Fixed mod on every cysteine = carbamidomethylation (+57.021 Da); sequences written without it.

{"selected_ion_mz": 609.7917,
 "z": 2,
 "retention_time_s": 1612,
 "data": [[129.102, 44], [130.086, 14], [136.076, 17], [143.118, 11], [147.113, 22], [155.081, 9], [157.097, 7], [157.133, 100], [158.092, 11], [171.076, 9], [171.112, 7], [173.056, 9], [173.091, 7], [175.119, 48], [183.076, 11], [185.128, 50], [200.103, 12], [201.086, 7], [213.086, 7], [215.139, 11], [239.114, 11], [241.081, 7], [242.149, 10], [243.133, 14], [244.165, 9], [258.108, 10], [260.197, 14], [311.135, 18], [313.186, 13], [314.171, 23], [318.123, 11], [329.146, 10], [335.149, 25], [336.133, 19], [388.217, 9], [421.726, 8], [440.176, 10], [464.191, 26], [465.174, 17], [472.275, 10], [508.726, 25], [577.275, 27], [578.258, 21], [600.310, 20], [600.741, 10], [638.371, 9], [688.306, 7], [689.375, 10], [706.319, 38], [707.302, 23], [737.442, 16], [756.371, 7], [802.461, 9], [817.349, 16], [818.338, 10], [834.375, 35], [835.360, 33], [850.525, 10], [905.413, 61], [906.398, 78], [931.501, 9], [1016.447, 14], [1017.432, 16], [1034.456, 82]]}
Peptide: ALQAQ(deam)EIECR
P(correct): 60%
Other candidates: ALQ(deam)AQEIECR (35%)
Protein: Procollagen galactosyltransferase 1 (COLGALT1, Q8NBJ5)
Peak labels (first sequence): y1 (175.119); y2 (335.149); y3 (464.191); y4 (577.275); y5 (706.319); y6 (835.360); y7 (906.398); y8 (1034.456); b2 (185.128); b3 (313.186); y1-NH3 (158.092); y2-NH3 (318.123); y5-H2O (688.306); y6-H2O (817.349); y6-NH3 (818.338); y8-H2O (1016.447); y8-NH3 (1017.432); y8-H2O++ (508.726); a2 (157.133); internal AQ(deam)-CO (173.091); internal QA (200.103); internal AQ(deam) (201.086); internal EI-CO (215.139); internal LQ (242.149); internal EI (243.133); internal QAQ(deam) (329.146)

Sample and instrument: organism=Homo sapiens. The sample: clinical group: histologically normal; time: fetal; material: testis; extract: basic reversed-phase peptide fractionation; method: basic reversed-phase fractionation, LTQ Orbitrap Elite; fraction: 05. The protein sample was treated with trypsin for digestion. For these spectra the fragmentation method was HCD.